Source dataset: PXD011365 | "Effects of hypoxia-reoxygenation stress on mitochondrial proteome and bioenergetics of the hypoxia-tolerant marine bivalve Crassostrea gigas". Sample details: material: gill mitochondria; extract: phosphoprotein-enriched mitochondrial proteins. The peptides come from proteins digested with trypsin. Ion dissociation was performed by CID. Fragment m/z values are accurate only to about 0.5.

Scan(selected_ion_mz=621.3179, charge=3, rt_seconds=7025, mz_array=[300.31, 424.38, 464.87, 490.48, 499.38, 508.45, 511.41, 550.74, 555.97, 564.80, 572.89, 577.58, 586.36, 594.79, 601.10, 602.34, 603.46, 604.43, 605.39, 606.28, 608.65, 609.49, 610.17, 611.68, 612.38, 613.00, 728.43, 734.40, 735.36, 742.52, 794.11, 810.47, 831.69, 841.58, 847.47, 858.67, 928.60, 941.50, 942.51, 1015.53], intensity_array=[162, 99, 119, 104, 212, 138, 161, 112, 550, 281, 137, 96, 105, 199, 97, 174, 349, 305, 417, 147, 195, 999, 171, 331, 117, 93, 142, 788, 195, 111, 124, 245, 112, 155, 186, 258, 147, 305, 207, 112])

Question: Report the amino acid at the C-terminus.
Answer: K = lysine.

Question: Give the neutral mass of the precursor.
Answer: Result 1860.932 Da; calc: (m/z − 1.00728) × 3.

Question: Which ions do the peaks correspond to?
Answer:
605.39  y5
734.40  y6
847.47  y7
424.38  y7^2
511.41  y9^2
831.69  y14^2
300.31  b5^2
728.43  b6
841.58  b7
928.60  b8
464.87  b8^2
1015.53  b9
508.45  b9^2
564.80  b10^2
794.11  b14^2
858.67  b15^2
499.38  b9-H2O^2
555.97  b10-H2O^2
606.28  y5 M+1
735.36  y6 M+1

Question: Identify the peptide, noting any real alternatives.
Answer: AEIREELSSLESEIEK [0.99]

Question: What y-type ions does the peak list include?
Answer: y5, y6, y7, y9 and y14.